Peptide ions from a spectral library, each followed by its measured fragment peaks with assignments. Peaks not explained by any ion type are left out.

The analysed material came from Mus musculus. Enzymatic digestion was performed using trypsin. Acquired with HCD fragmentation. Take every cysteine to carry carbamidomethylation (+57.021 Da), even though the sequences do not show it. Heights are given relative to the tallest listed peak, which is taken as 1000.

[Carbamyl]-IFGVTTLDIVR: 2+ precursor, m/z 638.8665
120.081  386 "imm F"
129.102  540 "a1"
157.097  351 "b1"
175.119  119 "y1"
177.102  18 "int(FG-CO)"
201.123  21 "int(VT)"
205.097  96 "int(FG)"
257.161  22 "y2-NH3"
258.145  25 "int(GVT)"
274.187  46 "y2"
276.171  61 "a2"
304.166  343 "b2"
330.166  20 "int(TLD)"
361.187  441 "b3"
387.271  199 "y3"
405.213  21 "int(FGVT)"
431.215  33 "int(TTLD)"
460.255  49 "b4"
502.299  112 "y4"
615.383  157 "y5"
716.430  286 "y6"
799.463  34 "y7-H2O"
817.478  1000 "y7"
916.547  174 "y8"
955.556  33 "y9-H2O"
973.568  543 "y9"
1120.637  491 "y10"
Reliability: fairly confident

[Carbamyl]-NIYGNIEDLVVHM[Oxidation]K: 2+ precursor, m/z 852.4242
110.072  90 "imm H"
129.103  81 "y1-H2O"
136.076  237 "imm Y"
147.113  72 "y1"
158.056  1000 "b1"
200.139  177 "int(NI-CO)"
228.135  115 "int(NI)"
243.133  36 "int(IE)"
243.145  257 "a2"
271.140  832 "b2"
285.102  41 "int(HM[Oxidation])"
294.148  171 "y2"
335.134  162 "int(YGN)"
367.209  222 "y3-CH4SO"
417.177  46 "b3-NH3"
420.224  42 "y7-H2O^2"
431.207  410 "y3"
434.203  129 "b3"
448.221  69 "int(IYGN)"
466.276  129 "y4-CH4SO"
491.225  43 "b4"
530.276  223 "y4"
565.346  41 "y5-CH4SO"
629.344  96 "y5"
678.433  63 "y6-CH4SO"
718.351  85 "b6"
742.423  127 "y6"
793.457  91 "y7-CH4SO"
857.456  91 "y7"
922.498  170 "y8-CH4SO"
968.485  76 "y8-H2O"
986.498  270 "y8"
1035.583  126 "y9-CH4SO"
1099.578  84 "y9"
1149.627  32 "y10-CH4SO"
1206.650  355 "y11-CH4SO"
1213.625  81 "y10"
1270.643  310 "y11"
1369.710  217 "y12-CH4SO"
1433.710  154 "y12"
Reliability: fairly confident